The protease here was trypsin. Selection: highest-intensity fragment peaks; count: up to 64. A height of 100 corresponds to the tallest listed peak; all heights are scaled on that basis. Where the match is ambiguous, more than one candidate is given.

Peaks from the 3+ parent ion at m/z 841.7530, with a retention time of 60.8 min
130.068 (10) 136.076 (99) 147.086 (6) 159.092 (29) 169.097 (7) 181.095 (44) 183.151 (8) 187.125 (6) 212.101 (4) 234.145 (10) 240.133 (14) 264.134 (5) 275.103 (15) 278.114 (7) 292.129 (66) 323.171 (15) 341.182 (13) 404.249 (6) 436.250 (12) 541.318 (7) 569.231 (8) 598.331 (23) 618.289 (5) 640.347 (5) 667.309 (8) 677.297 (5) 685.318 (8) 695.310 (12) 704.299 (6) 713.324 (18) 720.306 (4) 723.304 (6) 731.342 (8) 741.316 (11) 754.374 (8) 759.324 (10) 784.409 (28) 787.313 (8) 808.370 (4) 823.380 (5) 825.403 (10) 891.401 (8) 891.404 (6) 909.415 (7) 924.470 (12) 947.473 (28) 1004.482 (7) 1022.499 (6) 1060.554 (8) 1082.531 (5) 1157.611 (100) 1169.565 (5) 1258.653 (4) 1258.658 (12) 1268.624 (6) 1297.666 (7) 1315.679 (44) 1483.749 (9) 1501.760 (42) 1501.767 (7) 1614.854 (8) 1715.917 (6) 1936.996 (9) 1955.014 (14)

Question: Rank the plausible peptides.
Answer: YQYNPAATIWGTPLYWGHAVSK
Certainty: 99%

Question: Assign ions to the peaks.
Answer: 234.145 y2; 404.249 y4; 541.318 y5; 598.331 y6; 784.409 y7; 947.473 y8; 1060.554 y9; 1157.611 y10; 1258.658 y11; 1315.679 y12; 1501.760 y13; 1614.854 y14; 1715.917 y15; 1955.014 y18; 292.129 b2; 569.231 b4; 808.370 b7; 909.415 b8; 1022.499 b9; 1297.666 y12-18; 1483.749 y13-18; 1936.996 y18-18; 275.103 b2-17; 720.306 b6-17; 891.401 b8-18; 1004.482 b9-18; 264.134 a2; 169.097 internal PA; 240.133 internal PAA; 278.114 internal YN; 341.182 internal PAAT; 640.347 internal PAATIW; 136.076 immonium Y; 159.092 immonium W

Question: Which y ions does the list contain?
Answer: y2, y4, y5, y6, y7, y8, y9, y10, y11, y12, y13, y14, y15 and y18.